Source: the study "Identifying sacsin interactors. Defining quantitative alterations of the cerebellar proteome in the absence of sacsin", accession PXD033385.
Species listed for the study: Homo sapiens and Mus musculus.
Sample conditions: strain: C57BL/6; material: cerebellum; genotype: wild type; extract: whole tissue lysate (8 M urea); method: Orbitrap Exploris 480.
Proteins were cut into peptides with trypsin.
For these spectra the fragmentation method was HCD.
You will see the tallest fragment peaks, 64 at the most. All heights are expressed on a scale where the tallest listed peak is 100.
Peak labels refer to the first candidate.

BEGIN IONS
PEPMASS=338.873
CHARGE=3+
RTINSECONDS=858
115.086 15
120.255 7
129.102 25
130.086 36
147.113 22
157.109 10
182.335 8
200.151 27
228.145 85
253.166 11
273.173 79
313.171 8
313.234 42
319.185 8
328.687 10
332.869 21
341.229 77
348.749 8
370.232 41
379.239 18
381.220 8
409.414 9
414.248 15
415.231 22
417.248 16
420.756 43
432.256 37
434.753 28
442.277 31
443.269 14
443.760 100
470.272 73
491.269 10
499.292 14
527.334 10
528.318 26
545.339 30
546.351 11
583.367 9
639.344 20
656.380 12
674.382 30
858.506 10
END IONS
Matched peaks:
147.11,y1
432.26,y3
545.34,y4
273.17,y4^2+
674.38,y5
858.51,y7
228.15,b2
341.23,b3
470.27,b4
370.23,b6^2+
434.75,b7^2+
129.10,y1-H2O
130.09,y1-NH3
414.25,y3-H2O
415.23,y3-NH3
527.33,y4-H2O
528.32,y4-NH3
328.69,y5-H2O^2+
200.15,a2
313.23,a3
442.28,a4
332.87,precursor-H2O^3+
Potential peptides:
- RALEIREK - high, 99%
Formula: C43H79N15O13; Share of listed intensity explained: 68%; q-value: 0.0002; Precursor neutral mass: 1013.597 Da